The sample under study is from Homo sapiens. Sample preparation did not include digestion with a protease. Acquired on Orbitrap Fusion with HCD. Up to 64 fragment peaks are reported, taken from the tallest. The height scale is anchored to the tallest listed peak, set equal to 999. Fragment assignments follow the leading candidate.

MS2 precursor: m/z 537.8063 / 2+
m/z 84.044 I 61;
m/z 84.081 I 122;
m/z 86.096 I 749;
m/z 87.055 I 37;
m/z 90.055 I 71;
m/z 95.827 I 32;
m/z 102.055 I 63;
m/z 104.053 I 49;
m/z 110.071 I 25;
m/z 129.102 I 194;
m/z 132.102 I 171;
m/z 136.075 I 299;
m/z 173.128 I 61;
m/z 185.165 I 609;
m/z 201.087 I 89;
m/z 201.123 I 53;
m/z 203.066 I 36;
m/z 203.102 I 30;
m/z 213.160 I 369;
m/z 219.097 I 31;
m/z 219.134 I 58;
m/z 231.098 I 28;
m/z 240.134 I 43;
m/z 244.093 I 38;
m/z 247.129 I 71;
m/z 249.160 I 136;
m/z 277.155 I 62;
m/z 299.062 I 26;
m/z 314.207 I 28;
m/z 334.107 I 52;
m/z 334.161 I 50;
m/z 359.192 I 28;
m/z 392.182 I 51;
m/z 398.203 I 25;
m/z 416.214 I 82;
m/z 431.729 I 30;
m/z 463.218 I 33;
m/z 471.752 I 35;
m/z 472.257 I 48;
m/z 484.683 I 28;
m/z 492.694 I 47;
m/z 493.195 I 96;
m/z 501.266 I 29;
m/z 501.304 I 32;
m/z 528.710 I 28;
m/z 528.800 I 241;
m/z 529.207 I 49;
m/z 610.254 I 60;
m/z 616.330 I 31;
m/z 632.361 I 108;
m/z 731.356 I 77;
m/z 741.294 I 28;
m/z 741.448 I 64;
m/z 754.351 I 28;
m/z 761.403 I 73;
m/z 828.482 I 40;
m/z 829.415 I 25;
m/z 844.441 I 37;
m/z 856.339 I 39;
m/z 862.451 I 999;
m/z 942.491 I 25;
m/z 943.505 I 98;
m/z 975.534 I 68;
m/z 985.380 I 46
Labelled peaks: 132.102 -> y1, 247.129 -> y2, 334.161 -> y3, 632.361 -> y6, 761.403 -> y7, 862.451 -> y8, 431.729 -> y8 2+, 975.534 -> y9, 213.160 -> b2, 314.207 -> b3, 741.448 -> b7, 828.482 -> b8, 943.505 -> b9, 472.257 -> b9 2+, 844.441 -> y8-H2O, 185.165 -> a2, 528.800 -> precursor-H2O 2+, 173.128 -> internal-IS-CO, 201.123 -> internal-IS, 203.066 -> internal-SD, 203.102 -> internal-TE-CO, 231.098 -> internal-TE, 359.192 -> internal-TEK, 416.214 -> internal-TEKG, 84.044 -> immonium E-H2O, 84.081 -> immonium K-NH3, 86.096 -> immonium L/I, 102.055 -> immonium E
Top candidate: VITEKGISDL
Match confidence: 0.99
Modifications: none
Theoretical neutral mass: 1073.5968 Da
Share of listed intensity explained: 68%
Protein match: T-complex protein 1 subunit gamma (CCT3, P49368)
Protein's organism: Homo sapiens
Order not fixed by the main ion series: K5-I7
Another precursor seems to contribute: YLDAM[+15.9949]MNEA (2+, m/z 537.22): 90.055 -> y1, 219.097 -> y2, 277.155 -> b2, 392.182 -> b3, 463.218 -> b4, 610.254 -> b5, 741.294 -> b6